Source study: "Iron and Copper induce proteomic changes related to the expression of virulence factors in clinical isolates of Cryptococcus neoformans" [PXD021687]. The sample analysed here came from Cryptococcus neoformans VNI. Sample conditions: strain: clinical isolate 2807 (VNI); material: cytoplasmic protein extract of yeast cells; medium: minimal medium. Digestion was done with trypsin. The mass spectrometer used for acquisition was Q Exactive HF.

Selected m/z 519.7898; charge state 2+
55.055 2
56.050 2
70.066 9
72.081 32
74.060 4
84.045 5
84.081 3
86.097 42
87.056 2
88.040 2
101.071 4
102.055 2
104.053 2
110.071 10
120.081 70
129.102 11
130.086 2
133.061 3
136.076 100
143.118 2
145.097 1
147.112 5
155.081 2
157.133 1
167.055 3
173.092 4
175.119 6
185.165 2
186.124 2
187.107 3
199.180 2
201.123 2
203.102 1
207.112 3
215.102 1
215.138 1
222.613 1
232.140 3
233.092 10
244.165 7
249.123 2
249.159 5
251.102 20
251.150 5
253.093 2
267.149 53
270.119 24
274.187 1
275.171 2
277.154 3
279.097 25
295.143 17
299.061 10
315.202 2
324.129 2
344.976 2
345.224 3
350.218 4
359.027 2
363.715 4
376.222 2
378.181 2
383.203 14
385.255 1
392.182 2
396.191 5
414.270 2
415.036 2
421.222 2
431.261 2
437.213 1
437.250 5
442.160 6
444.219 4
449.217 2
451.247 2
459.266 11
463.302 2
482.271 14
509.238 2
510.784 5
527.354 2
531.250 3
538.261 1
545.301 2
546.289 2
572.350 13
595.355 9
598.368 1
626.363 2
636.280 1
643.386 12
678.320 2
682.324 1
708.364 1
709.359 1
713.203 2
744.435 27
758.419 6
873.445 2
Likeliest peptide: FFTALNAVR (0.99)
Mods: none; Precursor error: -0.7 ppm; Backbone bonds with an ion: 7 of 8; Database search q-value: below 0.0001; Observed mass: 1037.565 Da; Order not fixed by the main ion series: none
Fragment assignments: imm. V 72.08; imm. T 74.06; imm. L/I 86.10; imm. N 87.06; imm. F 120.08; int TA-CO 145.10; int TA-H2O 155.08; int TA 173.09; y1 175.12; int FT 249.12; a2 267.15; y2 274.19; b2 295.14; y3 345.22; y7-H2O²⁺ 363.72; b3-H2O 378.18; b3 396.19; y8-H2O²⁺ 437.25; b4-H2O 449.22; y4 459.27; precursor-H2O²⁺ 510.78; y5 572.35; y6-NH3 626.36; y6 643.39; y7 744.44